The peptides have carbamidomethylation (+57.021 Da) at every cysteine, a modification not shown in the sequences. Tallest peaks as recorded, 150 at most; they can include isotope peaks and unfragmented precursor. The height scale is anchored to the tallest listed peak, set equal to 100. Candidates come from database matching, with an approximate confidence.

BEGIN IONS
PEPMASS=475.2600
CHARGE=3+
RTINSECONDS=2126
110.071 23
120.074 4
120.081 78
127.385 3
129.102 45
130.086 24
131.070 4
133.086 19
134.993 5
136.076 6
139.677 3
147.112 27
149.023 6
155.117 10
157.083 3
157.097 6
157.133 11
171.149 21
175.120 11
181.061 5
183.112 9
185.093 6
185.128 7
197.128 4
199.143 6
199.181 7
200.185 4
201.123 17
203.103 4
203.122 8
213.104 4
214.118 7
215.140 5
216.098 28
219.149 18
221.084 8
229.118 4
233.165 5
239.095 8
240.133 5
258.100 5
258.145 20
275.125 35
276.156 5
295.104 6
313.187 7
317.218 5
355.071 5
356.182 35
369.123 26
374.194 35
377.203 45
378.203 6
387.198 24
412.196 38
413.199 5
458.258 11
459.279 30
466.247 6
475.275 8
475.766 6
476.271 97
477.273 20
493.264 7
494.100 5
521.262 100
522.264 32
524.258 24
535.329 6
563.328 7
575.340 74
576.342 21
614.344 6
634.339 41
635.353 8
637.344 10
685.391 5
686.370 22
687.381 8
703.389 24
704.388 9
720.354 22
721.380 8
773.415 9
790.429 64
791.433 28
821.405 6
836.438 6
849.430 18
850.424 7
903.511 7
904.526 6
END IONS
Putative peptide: HHVFISQVVTEK
Estimated probability: 99%
Lower-ranked matches: nothing close
Formula: C65H102N18O18
Matched intensity: 63%
Bonds covered: 9 of 11
Species: Homo sapiens
Labelled peaks: 147.112 is y1 | 276.156 is y2 | 377.203 is y3 | 575.340 is y5 | 703.389 is y6 | 790.429 is y7 | 903.511 is y8 | 275.125 is b2 | 374.194 is b3 | 521.262 is b4 | 634.339 is b5 | 721.380 is b6 | 849.430 is b7 | 129.102 is y1-H2O | 130.086 is y1-NH3 | 258.145 is y2-H2O | 458.258 is y4-H2O | 685.391 is y6-H2O | 686.370 is y6-NH3 | 773.415 is y7-NH3 | 387.198 is y7-NH3++ | 635.353 is y11-NH3++ | 356.182 is b3-H2O | 466.247 is b8-NH3++ | 493.264 is a4 | 171.149 is internal-VV-CO | 183.112 is internal-IS-H2O | 199.143 is internal-VV | 201.123 is internal-IS | 216.098 is internal-SQ | 110.071 is immonium H | 120.081 is immonium F | 378.203 is y3 isotope | 522.264 is b4 isotope | 576.342 is y5 isotope | 704.388 is y6 isotope | 791.433 is y7 isotope

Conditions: The specimen is from Homo sapiens. For these spectra the fragmentation method was HCD.